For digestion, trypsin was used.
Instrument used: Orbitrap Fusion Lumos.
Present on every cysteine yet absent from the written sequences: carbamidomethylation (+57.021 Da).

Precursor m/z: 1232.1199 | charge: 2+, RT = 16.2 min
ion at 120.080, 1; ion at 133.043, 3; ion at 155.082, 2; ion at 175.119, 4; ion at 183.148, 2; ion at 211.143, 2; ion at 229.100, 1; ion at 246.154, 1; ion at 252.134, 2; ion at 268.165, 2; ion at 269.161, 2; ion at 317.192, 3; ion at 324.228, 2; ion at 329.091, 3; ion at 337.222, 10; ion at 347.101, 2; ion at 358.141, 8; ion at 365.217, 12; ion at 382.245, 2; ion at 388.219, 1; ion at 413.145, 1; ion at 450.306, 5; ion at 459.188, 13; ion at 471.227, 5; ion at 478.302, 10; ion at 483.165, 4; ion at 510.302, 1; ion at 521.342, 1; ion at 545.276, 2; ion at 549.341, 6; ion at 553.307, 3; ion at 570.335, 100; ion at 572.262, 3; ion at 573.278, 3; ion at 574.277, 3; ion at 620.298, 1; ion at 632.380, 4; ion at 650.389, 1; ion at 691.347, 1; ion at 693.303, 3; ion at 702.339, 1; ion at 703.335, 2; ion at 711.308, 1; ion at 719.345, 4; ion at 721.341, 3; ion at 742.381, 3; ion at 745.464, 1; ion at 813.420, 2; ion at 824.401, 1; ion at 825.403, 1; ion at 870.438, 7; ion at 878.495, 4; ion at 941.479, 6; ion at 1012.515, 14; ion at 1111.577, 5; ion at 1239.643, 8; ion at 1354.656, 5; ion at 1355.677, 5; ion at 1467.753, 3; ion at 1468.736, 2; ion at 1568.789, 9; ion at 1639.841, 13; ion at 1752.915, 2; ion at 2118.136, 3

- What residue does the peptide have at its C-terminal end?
  Arginine (R).

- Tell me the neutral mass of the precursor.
  2462.225 Da = 2 × (m/z − 1.00728).

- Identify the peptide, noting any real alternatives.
  EGCPGPLLATLDQVAAGAGDPGVAAR
Probability correct: 0.99
Close rivals: none close

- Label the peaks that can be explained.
  133.043 [immonium C(cam)]; 155.082 [internal PG]; 175.119 [y1]; 183.148 [internal PL-CO]; 211.143 [internal PL]; 246.154 [y2]; 252.134 [internal PGP]; 268.165 [internal GPL]; 317.192 [y3]; 324.228 [internal PLL]; 329.091 [b3-H2O]; 347.101 [b3]; 365.217 [internal PGPL]; 478.302 [internal PGPLL]; 483.165 [b5-H2O]; 549.341 [internal PGPLLA]; 553.307 [y6-NH3]; 570.335 [y6]; 693.303 [b7-H2O]; 711.308 [b7]; 742.381 [y8]; 813.420 [y9]; 824.401 [b8]; 825.403 [b8+i]; 870.438 [y10]; 941.479 [y11]; 1012.515 [y12]; 1111.577 [y13]; 1239.643 [y14]; 1354.656 [y15]; 1467.753 [y16]; 1568.789 [y17]; 1639.841 [y18]; 1752.915 [y19]

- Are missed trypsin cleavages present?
  No site was missed.

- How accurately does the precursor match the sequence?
  The deviation from the calculated m/z of 1232.1185 is +1.2 ppm.

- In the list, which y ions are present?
  y1, y2, y3, y6, y8, y9, y10, y11, y12, y13, y14, y15, y16, y17, y18 and y19.